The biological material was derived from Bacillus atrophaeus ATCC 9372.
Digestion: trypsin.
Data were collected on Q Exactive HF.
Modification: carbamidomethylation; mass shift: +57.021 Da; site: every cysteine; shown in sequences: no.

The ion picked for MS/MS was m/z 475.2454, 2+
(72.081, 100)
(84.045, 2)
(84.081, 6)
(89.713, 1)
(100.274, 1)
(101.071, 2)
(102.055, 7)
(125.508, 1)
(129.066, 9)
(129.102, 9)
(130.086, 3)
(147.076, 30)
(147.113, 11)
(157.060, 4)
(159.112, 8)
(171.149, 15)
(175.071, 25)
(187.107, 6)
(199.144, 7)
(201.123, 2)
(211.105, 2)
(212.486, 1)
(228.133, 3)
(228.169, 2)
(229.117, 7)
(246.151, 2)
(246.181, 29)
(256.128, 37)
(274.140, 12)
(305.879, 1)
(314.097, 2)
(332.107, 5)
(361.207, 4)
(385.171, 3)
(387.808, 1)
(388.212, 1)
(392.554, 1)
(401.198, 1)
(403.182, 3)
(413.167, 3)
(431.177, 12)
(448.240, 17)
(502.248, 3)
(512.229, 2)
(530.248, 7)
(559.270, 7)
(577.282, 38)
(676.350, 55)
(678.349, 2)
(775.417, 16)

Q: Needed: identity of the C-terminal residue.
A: It is lysine (K).

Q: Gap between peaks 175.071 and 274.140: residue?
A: Peak-to-peak difference 99.069; matches valine (V), residue mass 99.068.

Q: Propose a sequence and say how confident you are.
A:
1. SSVVESDVK 0.99

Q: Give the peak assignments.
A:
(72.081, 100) immonium V
(84.045, 2) immonium E-H2O
(84.081, 6) immonium K-NH3
(89.713, 1) ?
(100.274, 1) ?
(101.071, 2) ?
(102.055, 7) immonium E
(125.508, 1) ?
(129.066, 9) ?
(129.102, 9) y(1)-H2O
(130.086, 3) y(1)-NH3
(147.076, 30) a(2)
(147.113, 11) y(1)
(157.060, 4) b(2)-H2O
(159.112, 8) SV-CO internal
(171.149, 15) VV-CO internal
(175.071, 25) b(2)
(187.107, 6) SV internal
(199.144, 7) VV internal
(201.123, 2) VE-CO internal
(211.105, 2) ?
(212.486, 1) ?
(228.133, 3) ?
(228.169, 2) y(2)-H2O
(229.117, 7) VE internal
(246.151, 2) ?
(246.181, 29) y(2)
(256.128, 37) b(3)-H2O
(274.140, 12) b(3)
(305.879, 1) ?
(314.097, 2) ESD-H2O internal
(332.107, 5) ESD internal
(361.207, 4) y(3)
(385.171, 3) ?
(387.808, 1) ?
(388.212, 1) y(7)^2
(392.554, 1) ?
(401.198, 1) ?
(403.182, 3) ?
(413.167, 3) ?
(431.177, 12) VESD internal
(448.240, 17) y(4)
(502.248, 3) b(5)
(512.229, 2) ?
(530.248, 7) ?
(559.270, 7) y(5)-H2O
(577.282, 38) y(5)
(676.350, 55) y(6)
(678.349, 2) ?
(775.417, 16) y(7)